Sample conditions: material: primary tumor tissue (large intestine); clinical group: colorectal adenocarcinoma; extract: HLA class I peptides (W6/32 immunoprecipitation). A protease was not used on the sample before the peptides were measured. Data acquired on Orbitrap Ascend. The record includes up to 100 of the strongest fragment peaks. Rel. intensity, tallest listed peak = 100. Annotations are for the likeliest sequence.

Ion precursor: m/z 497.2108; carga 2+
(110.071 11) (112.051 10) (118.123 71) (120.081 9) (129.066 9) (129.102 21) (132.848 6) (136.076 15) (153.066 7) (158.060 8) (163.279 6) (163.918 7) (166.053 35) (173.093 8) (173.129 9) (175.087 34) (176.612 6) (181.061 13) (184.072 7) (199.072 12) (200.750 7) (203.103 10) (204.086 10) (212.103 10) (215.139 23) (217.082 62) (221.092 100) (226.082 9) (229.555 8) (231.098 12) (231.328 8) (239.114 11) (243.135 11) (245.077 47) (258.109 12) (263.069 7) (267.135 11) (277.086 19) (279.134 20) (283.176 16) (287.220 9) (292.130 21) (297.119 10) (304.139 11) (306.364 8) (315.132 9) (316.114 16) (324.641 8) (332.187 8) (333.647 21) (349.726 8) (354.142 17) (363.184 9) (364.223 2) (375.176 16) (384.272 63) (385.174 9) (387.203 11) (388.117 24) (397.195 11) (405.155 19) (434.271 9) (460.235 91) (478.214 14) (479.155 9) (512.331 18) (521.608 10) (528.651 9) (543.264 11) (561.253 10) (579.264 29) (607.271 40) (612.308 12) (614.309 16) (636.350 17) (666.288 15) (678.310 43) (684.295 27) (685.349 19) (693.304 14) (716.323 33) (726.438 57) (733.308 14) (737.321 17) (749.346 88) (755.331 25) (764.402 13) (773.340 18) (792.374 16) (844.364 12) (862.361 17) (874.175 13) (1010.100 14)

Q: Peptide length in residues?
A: It contains 9 residues.

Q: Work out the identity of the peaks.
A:
a2	217.08
b2	245.08
y5++	304.14
b3	316.11
y3	363.18
y7++	375.18
y4	460.24
y5	607.27
y6-CH4SO	614.31
y6	678.31
y7-CH4SO	685.35
y7	749.35
b8	844.36

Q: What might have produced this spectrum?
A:
1. DEAAM(ox)PRGM | confident, 98%

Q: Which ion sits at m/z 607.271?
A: m/z: 607.271 | Ion: y5 | Description: the last 5 residues (MPRGM), charge 1+

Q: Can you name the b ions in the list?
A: b2, b3 and b8.

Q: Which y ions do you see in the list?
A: y3, y4, y5, y6 and y7.

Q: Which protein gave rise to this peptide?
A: Protein LMBR1L (LMBR1L, Q6UX01), residues 327 to 335.